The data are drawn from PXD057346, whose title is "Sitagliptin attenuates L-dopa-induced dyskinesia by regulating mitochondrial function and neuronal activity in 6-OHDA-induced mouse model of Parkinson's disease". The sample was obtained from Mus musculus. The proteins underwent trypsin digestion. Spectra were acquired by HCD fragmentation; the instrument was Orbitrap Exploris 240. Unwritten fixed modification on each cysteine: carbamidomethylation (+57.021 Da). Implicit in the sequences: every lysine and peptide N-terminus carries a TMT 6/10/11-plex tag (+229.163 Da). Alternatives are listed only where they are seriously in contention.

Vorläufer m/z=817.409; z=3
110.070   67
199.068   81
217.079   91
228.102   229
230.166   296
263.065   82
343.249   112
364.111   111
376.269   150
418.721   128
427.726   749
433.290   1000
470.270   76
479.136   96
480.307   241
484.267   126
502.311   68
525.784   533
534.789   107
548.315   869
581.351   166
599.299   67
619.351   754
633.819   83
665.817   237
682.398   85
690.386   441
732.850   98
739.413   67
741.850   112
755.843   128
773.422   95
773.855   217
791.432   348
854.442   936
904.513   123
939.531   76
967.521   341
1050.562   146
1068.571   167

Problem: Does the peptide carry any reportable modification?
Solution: Yes - oxidation on M9 and deamidation on N17.

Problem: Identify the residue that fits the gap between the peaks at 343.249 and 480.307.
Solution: For a gap of 137.058, the match is histidine (H), with residue mass 137.059.

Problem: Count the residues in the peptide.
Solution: 19 residues.

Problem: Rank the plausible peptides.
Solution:
- LHTTGDLTM(ox)DTDLTAAN(deam)GK (confidence 0.99)

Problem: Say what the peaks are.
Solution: 110.070 is imm(H), 199.068 is int(DT-H2O), 217.079 is int(DT), 230.166 is intact tag, 263.065 is int(M(ox)D), 343.249 is b1, 364.111 is int(TM(ox)D), 376.269 is y1, 418.721 is b6-H2O++, 427.726 is b6++, 433.290 is y2, 479.136 is int(M(ox)DTD), 480.307 is b2, 484.267 is b7++, 525.784 is b8-H2O++, 534.789 is b8++, 548.315 is y3, 581.351 is b3, 599.299 is b9-H2O++, 619.351 is y4, 665.817 is b10++, 682.398 is b4, 690.386 is y5, 739.413 is b5, 773.422 is y6-H2O, 773.855 is b12++, 791.432 is y6, 854.442 is b6, 904.513 is y7, 939.531 is a7, 967.521 is b7, 1050.562 is b8-H2O, 1068.571 is b8